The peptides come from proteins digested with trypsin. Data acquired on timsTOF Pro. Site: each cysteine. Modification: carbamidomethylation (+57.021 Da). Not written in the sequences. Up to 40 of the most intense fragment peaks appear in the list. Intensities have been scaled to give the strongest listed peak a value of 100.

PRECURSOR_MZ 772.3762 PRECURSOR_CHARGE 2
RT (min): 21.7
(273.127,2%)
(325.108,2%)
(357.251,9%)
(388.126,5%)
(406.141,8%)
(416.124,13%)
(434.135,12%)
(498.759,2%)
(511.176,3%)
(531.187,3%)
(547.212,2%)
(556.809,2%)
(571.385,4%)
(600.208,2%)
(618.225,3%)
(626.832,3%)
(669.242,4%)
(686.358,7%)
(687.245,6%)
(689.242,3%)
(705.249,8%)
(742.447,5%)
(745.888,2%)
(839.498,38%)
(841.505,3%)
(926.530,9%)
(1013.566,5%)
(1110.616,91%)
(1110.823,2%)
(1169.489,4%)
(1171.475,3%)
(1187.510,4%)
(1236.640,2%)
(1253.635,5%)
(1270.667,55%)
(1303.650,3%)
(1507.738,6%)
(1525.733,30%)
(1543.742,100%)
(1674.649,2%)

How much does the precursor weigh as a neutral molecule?
1542.738 Da, the result of (m/z minus 1.00728) times 2.

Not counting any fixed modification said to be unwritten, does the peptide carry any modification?
No, there is none to report.

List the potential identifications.
DGTCPSSPGNTLPLK (secure)

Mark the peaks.
y3 357.251, y5 571.385, y7 742.447, y8 839.498, y9 926.530, y10 1013.566, y11 1110.616, y12 1270.667, y13(2+) 686.358, b4 434.135, b5 531.187, b6 618.225, b7 705.249, b12 1187.510, y12-NH3 1253.635, y12-H2O(2+) 626.832, b4-H2O 416.124, b6-H2O 600.208, b7-H2O 687.245, b12-H2O 1169.489, a4 406.141, parent 1543.742

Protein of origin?
Uncharacterized protein (AM587_10004091, A0A0W8DUP0), residues 194 to 208; number of other genes with the same peptide: 4.